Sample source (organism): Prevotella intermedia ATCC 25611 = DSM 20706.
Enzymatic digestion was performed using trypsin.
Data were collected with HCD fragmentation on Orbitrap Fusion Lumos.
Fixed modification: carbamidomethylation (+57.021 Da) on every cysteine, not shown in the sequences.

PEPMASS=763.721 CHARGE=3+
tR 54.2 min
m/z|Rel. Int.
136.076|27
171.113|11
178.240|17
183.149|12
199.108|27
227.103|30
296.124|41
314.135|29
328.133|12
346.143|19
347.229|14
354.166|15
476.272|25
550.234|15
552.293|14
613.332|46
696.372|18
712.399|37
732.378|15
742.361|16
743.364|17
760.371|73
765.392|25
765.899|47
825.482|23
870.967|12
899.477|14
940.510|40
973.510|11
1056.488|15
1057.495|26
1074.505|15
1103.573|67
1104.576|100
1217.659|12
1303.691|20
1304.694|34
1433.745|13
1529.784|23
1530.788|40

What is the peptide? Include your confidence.
PTM(ox)FGPLPESIYDIVHESLK
Match probability: 99%
Alternative assignments: -

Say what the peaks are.
136.076 immonium Y, 171.113 a2, 199.108 b2, 227.103 int(PE), 296.124 int(PES-H2O), 314.135 int(PES), 328.133 b3-H2O, 346.143 b3, 347.229 y3, 476.272 y4, 550.234 b5, 552.293 y9 2+, 613.332 y5, 696.372 b7-CH4SO, 712.399 y6, 732.378 a7, 742.361 b7-H2O, 760.371 b7, 765.392 y13 2+, 825.482 y7, 940.510 y8, 1103.573 y9, 1303.691 y11, 1529.784 y13, 1530.788 y13 iso1

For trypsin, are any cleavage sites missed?
There are none.

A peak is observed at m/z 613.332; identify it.
The signal at m/z 613.332 is annotated y5: the last 5 residues (HESLK), charge 1+.